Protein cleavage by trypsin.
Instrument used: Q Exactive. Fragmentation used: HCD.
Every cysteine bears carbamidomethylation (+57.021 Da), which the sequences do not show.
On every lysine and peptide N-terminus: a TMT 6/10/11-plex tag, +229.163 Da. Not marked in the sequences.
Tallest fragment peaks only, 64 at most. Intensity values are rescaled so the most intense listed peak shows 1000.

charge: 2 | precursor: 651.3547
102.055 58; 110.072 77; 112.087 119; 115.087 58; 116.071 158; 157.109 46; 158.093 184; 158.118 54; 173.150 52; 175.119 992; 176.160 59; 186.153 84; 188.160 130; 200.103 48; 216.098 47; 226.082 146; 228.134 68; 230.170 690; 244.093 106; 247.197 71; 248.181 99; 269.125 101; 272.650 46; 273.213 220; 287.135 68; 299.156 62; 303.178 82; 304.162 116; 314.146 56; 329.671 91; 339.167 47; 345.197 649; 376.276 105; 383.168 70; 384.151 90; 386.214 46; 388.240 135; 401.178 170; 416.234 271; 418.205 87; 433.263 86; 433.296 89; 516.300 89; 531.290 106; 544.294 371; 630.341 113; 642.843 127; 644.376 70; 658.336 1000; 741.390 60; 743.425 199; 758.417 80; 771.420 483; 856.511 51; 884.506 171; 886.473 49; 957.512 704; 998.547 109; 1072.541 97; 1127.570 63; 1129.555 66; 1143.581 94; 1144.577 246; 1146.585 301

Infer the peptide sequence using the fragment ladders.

Precursor at m/z 651.3547 and 2+, hence neutral mass 1300.695 Da.

From the C-terminus, the y series, with water plus one proton (19.018) as its origin:
y1 175.119: +156.101 = R
y2 304.162: +129.043 = E
y3 418.205: +114.043 = N
y4 531.290: +113.085 = L/I
y5 644.376: +113.086 = L/I
y6 758.417: +114.041 = N
y7 886.473: +128.056 = Q
y8 957.512: +71.039 = A
Step from the final y ion to the whole peptide (MH+): 344.19 = possibly D, after taking off the terminal +229.16

b series, read from the N-terminus, beginning at a proton (1.007):
b1 345.197: +344.190 = possibly D, after taking off the terminal +229.16
b2 416.234: +71.037 = A
b3 544.294: +128.060 = Q
b4 658.336: +114.042 = N
b5 771.420: +113.084 = L/I
b6 884.506: +113.086 = L/I
b7 998.547: +114.041 = N
Mass difference, last b ion to MH+ minus H2O: 285.14 = a gap that could be E + R, or V + W

Together the steps give [gap 344.190]AQNLLNER, with each open stretch written as its mass. Read L as L or I.

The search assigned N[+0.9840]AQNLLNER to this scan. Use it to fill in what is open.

- [+229.1629]-N[+0.9840]: calculated 344.190, observed 344.190
Calculated mass 1300.694 Da; observed 1300.695 Da.

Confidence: 99%
Annotated peaks: 102.055 imm. E; 112.087 imm. R-17; 157.109 y1-18; 158.093 y1-17; 175.119 y1; 200.103 int. AQ; 216.098 int. NE-28; 226.082 int. NE-18; 228.134 int. NL; 230.170 tag ion; 244.093 int. NE; 287.135 y2-17; 304.162 y2; 314.146 int. AQN; 345.197 b1; 388.240 a2; 401.178 y3-17; 416.234 b2; 418.205 y3; 516.300 a3; 531.290 y4; 544.294 b3; 630.341 a4; 642.843 precursor-17^2; 644.376 y5; 658.336 b4; 741.390 y6-17; 743.425 a5; 758.417 y6; 771.420 b5; 856.511 a6; 884.506 b6; 886.473 y7; 957.512 y8; 998.547 b7